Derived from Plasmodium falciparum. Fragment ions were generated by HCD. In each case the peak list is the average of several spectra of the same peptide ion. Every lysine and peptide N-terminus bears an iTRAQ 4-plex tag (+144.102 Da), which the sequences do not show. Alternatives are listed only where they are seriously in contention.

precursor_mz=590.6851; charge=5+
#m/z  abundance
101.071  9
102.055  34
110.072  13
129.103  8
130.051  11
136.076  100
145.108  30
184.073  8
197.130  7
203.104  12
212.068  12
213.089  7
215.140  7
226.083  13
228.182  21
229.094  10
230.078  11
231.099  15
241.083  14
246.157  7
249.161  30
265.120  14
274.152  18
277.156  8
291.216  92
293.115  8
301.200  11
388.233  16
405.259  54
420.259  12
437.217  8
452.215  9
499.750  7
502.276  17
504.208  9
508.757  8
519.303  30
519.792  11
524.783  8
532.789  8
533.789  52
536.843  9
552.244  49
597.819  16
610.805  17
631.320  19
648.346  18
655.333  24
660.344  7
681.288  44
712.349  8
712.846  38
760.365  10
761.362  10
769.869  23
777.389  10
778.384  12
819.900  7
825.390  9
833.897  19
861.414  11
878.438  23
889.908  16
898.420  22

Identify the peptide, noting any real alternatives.
EYDELKQDDNQEYITEENNK
Confidence in the match: 99%

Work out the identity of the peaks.
immonium Q = 101.071 | immonium E = 102.055 | immonium Y = 136.076 | intact tag = 145.108 | internal IT-H2O = 197.130 | internal TE-CO = 203.104 | internal TE-H2O = 213.089 | internal IT = 215.140 | internal NN = 229.094 | internal DN = 230.078 | internal TE = 231.099 | a(1) = 246.157 | internal YI-CO = 249.161 | internal EY-CO = 265.120 | b(1) = 274.152 | internal YI = 277.156 | y(1) = 291.216 | internal EY = 293.115 | y(2)-NH3 = 388.233 | y(2) = 405.259 | b(2) = 437.217 | y(3)-NH3 = 502.276 | y(3) = 519.303 | b(6)-H2O++ = 524.783 | b(6)++ = 533.789 | b(3) = 552.244 | b(7)++ = 597.819 | y(4)-NH3 = 631.320 | y(4) = 648.346 | b(8)++ = 655.333 | b(4) = 681.288 | b(9)++ = 712.846 | y(5)-NH3 = 760.365 | b(10)-NH3++ = 761.362 | b(10)++ = 769.869 | y(5) = 777.389 | b(11)-NH3++ = 825.390 | b(11)++ = 833.897 | y(6)-NH3 = 861.414 | y(6) = 878.438 | b(12)-NH3++ = 889.908 | b(12)++ = 898.420

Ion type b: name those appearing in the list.
b1, b2, b3, b4, b6, b7, b8, b9, b10, b11 and b12.

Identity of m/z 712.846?
At m/z 712.846 the ion is b(9)++, which denotes the first 9 residues (EYDELKQDD), charge 2+.

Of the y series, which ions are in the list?
y1, y2, y3, y4, y5 and y6.